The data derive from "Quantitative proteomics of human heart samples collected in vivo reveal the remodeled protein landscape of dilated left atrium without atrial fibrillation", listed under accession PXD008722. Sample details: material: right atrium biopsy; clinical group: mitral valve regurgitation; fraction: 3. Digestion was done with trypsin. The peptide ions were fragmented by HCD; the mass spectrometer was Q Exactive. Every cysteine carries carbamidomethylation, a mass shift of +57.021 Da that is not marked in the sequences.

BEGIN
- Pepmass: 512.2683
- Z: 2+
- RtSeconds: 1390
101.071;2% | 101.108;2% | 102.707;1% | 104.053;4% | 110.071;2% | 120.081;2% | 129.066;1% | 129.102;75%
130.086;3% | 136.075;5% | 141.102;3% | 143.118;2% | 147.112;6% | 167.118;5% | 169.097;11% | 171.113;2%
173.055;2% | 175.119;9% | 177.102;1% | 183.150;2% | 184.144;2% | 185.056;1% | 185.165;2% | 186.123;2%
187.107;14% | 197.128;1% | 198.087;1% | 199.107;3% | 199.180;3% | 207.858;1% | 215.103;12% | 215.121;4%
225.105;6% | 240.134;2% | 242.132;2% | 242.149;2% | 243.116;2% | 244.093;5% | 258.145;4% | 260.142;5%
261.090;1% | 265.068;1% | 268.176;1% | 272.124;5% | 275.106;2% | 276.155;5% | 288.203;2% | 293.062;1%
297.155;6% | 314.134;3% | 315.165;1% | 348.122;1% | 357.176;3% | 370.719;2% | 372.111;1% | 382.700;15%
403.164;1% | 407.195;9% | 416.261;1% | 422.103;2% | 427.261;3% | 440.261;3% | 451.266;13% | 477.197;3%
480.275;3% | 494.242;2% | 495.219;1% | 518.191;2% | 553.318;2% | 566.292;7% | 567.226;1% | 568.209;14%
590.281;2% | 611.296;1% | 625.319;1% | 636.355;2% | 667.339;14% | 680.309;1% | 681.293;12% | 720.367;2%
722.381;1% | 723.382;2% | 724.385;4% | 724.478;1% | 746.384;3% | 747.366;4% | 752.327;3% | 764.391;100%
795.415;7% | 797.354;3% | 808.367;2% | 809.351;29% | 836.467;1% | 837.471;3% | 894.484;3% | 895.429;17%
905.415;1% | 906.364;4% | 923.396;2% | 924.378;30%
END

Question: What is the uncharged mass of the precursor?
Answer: Taking the proton mass 1.00728 off the m/z and then multiplying by 2 gives 1022.522 Da.

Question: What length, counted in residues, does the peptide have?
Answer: 8 amino acid residues.

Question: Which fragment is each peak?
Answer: 101.108 -> a1, 104.053 -> M immonium, 136.075 -> Y immonium, 175.119 -> y1, 242.132 -> b2-H2O, 243.116 -> b2-NH3, 260.142 -> b2, 288.203 -> y2, 314.134 -> internal-PTD, 382.700 -> y6²⁺, 451.266 -> y3, 477.197 -> internal-PTDY, 566.292 -> y4, 590.281 -> internal-PTDYI, 667.339 -> y5, 746.384 -> y6-H2O, 747.366 -> y6-NH3, 764.391 -> y6, 895.429 -> y7

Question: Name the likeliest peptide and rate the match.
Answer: KMPTDYIR, probability 0.99

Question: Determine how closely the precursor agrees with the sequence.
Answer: Using the theoretical m/z of 512.2682, one obtains an error of +0.1 ppm.

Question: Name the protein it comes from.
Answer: GRAM domain-containing protein 4 (GRAMD4, Q6IC98), residues 477 to 484.

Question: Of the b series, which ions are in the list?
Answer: b2.

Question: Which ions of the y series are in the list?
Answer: y1, y2, y3, y4, y5, y6 and y7.